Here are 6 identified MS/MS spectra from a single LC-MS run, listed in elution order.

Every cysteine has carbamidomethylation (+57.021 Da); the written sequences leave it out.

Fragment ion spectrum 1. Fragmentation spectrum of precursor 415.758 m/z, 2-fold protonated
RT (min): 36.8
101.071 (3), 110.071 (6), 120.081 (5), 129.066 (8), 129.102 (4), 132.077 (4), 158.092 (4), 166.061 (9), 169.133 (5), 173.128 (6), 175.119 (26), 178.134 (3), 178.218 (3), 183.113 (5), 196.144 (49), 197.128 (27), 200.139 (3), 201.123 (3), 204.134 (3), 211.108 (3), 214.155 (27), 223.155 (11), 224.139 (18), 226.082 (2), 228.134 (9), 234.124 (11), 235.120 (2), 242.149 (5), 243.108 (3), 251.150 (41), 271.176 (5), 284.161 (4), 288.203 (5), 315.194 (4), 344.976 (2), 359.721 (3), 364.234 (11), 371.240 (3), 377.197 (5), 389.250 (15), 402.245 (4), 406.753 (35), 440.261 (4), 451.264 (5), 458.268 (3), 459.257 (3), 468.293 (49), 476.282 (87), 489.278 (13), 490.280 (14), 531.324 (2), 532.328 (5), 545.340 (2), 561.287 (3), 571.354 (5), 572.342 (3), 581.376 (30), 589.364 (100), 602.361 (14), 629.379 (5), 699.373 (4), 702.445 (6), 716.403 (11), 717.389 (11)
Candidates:
1. QIISTIR - secure, 99%
Peak assignments: 175.119 [y1 +R], 288.203 [y2 +I], 389.250 [y3 +T], 476.282 [y4 +S], 589.364 [y5 +I], 702.445 [y6 +I], 242.149 [b2 +QI], 158.092 [y1-17], 271.176 [y2-17], 371.240 [y3-18], 458.268 [y4-18], 459.257 [y4-17], 571.354 [y5-18], 572.342 [y5-17], 224.139 [b2-18], 101.071 [a1], 214.155 [a2], 406.753 [prec-18^2+], 173.128 [internal IS-28], 183.113 [internal IS-18], 201.123 [internal IS]

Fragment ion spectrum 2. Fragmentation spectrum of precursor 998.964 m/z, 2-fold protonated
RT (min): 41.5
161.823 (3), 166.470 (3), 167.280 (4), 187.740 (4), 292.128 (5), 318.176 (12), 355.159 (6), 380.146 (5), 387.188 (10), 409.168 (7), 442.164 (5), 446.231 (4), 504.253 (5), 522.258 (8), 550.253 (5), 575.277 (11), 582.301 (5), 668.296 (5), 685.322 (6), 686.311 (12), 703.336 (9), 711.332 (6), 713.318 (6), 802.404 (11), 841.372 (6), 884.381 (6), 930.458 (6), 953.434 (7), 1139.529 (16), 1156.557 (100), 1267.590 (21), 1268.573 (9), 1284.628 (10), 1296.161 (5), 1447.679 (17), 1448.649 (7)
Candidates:
1. IGTDYYQPEQVQEQNGK - secure, 99%
Peak assignments: 318.176 [y3 +NGK], 446.231 [y4 +Q], 575.277 [y5 +E], 703.336 [y6 +Q], 802.404 [y7 +V], 930.458 [y8 +Q], 1156.557 [y10 +PE], 1284.628 [y11 +Q], 1447.679 [y12 +Y], 387.188 [b4], 550.253 [b5 +Y], 713.318 [b6 +Y], 841.372 [b7 +Q], 685.322 [y6-18], 686.311 [y6-17], 1139.529 [y10-17], 1267.590 [y11-17], 522.258 [a5], 292.128 [internal YQ], 355.159 [internal QPE], 380.146 [internal TDY], 442.164 [internal DYY], 711.332 [internal PEQVQE]

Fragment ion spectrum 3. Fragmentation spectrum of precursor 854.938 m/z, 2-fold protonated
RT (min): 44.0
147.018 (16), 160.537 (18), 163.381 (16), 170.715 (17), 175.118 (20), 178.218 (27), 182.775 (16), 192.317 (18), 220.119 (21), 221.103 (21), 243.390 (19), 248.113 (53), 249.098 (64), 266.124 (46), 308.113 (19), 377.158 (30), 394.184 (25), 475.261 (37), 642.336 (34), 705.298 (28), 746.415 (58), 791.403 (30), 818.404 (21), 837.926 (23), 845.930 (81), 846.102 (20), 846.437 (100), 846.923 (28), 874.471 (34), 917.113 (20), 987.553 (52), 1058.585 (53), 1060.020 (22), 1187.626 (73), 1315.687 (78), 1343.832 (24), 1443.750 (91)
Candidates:
1. QHQQEALQSLAAATGR - secure, 99%
Peak assignments: 175.118 [y1 +R], 475.261 [y5], 746.415 [y8 +SLA], 874.471 [y9 +Q], 987.553 [y10 +L], 1058.585 [y11 +A], 1187.626 [y12 +E], 1315.687 [y13 +Q], 1443.750 [y14 +Q], 266.124 [b2 +QH], 394.184 [b3 +Q], 248.113 [b2-18], 249.098 [b2-17], 377.158 [b3-17], 705.298 [b6-17], 845.930 [prec-18^2+], 846.437 [prec-18^2+ isotope]

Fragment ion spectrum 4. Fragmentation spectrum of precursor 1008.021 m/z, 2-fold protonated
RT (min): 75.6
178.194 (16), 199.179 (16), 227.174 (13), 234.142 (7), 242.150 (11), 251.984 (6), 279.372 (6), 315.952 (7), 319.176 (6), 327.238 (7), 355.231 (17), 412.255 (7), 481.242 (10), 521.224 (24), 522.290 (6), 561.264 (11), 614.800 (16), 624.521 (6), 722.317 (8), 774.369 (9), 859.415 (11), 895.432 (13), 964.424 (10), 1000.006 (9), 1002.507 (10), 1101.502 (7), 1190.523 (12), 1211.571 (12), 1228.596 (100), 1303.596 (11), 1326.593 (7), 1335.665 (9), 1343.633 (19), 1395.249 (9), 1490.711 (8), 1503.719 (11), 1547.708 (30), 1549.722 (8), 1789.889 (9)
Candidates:
1. ILAGLGFDPEMQNRPTQK - probable, 90%
Peak assignments: 1002.507 [y8], 1228.596 [y10 +PE], 614.800 [y10^2+], 1343.633 [y11 +D], 1490.711 [y12 +F], 1547.708 [y13 +G], 774.369 [y13^2+], 859.415 [y15^2+ +GL], 227.174 [b2 +IL], 355.231 [b4 +AG], 1211.571 [y10-17], 1326.593 [y11-17], 199.179 [a2], 327.238 [a4], 242.150 [internal LAG]

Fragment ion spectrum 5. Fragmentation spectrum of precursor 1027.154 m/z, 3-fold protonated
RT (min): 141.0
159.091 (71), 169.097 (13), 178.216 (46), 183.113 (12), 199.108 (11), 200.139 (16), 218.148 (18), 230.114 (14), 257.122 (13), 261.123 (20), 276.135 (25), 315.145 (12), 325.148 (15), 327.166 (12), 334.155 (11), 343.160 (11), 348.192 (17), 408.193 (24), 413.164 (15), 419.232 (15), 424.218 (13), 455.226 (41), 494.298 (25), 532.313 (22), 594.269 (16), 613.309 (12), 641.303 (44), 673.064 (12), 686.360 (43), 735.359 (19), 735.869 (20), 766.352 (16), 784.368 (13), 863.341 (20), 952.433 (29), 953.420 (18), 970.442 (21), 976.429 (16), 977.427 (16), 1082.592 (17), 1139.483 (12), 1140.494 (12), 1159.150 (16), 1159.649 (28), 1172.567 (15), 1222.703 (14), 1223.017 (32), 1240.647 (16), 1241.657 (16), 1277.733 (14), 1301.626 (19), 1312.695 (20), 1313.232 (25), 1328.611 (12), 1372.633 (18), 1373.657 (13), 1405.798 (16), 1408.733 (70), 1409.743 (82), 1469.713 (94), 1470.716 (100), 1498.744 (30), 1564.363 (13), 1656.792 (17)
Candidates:
1. FQTPYFWPTQQWPAEDTDYAIYLAK - probable, 90%
Peak assignments: 218.148 [y2 +AK], 494.298 [y4 +YL], 1172.567 [y10], 1301.626 [y11 +E], 1469.713 [y13 +PA], 735.359 [y13^2+], 276.135 [b2 +FQ], 784.368 [b6], 970.442 [b7 +W], 200.139 [y2-18], 766.352 [b6-18], 952.433 [b7-18], 953.420 [b7-17], 327.166 [internal QTP], 348.192 [internal YAI], 408.193 [internal PYF], 413.164 [internal PAED], 455.226 [internal PTQQ], 594.269 [internal PYFW], 641.303 [internal PTQQW], 159.091 [imm. W], 1470.716 [y13 isotope]

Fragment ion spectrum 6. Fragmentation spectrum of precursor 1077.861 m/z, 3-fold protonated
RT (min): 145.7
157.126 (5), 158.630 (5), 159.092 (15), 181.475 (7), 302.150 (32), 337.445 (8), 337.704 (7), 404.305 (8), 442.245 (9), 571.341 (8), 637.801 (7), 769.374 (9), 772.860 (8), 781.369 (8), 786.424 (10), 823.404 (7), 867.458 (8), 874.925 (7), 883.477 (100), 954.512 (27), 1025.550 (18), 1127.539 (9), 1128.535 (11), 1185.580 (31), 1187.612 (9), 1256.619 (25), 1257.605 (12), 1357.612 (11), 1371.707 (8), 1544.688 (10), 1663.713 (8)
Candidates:
1. FGENHAIMGVAFTWVMALACAAPPLAGWSR - probable, 90%
Peak assignments: 786.424 [y7], 883.477 [y8 +P], 442.245 [y8^2+], 954.512 [y9 +A], 1025.550 [y10 +A], 1185.580 [y11 +C], 1256.619 [y12 +A], 1127.539 [b11], 637.801 [b12^2+ +F], 781.369 [b14^2+ +TW], 1544.688 [b14-17], 772.860 [b14-17^2+], 159.092 [imm. W], 1128.535 [b11 isotope]

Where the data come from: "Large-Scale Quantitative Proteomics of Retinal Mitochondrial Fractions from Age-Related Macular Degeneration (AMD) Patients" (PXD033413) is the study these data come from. This one is from Homo sapiens. The enzyme used for digestion was trypsin. Instrument = Orbitrap Fusion Lumos.